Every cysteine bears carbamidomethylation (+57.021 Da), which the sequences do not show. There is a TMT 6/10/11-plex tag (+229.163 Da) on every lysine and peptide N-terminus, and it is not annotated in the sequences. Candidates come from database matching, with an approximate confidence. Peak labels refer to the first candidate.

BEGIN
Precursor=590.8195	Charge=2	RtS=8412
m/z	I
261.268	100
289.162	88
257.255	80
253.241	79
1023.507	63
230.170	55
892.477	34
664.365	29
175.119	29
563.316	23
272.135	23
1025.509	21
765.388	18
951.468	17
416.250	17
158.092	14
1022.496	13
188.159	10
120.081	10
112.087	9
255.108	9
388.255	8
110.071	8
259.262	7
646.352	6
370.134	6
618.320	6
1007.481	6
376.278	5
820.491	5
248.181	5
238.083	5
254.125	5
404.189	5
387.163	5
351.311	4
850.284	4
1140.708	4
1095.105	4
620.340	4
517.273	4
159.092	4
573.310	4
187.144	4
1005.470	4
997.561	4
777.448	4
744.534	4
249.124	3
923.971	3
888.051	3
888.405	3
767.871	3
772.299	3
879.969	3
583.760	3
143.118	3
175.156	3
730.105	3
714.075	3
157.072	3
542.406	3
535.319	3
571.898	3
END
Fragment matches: 175.119 -> y1, 289.162 -> y2, 404.189 -> y3, 517.273 -> y4, 618.320 -> y5, 765.388 -> y6, 416.250 -> b1, 563.316 -> b2, 664.365 -> b3, 777.448 -> b4, 892.477 -> b5, 158.092 -> y1-NH3, 272.135 -> y2-NH3, 387.163 -> y3-NH3, 646.352 -> b3-H2O, 388.255 -> a1, 535.319 -> a2, 112.087 -> immonium R-NH3, 120.081 -> immonium F, 159.092 -> immonium W, 230.170 -> whole tag
Candidates, best first: {"WFTLDNR": "confident"}
Modifications: only the fixed ones
Elemental formula: C52[13C]4H82N13[15N]O14
Calculated mass: 1179.6239 Da
Error: +0.4 ppm
Explained intensity: 43%

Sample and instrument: Biological source: Mytilus galloprovincialis. The sample: run type: fraction series; material: gills; mixed conditions: control, solvent control (acetone) and TDCPP 10 µg/L at 7 and 28 days; extract: high pH reversed-phase peptide fraction; fraction: fraction 7. For digestion, trypsin was used. The peptides were measured on LTQ Orbitrap Elite.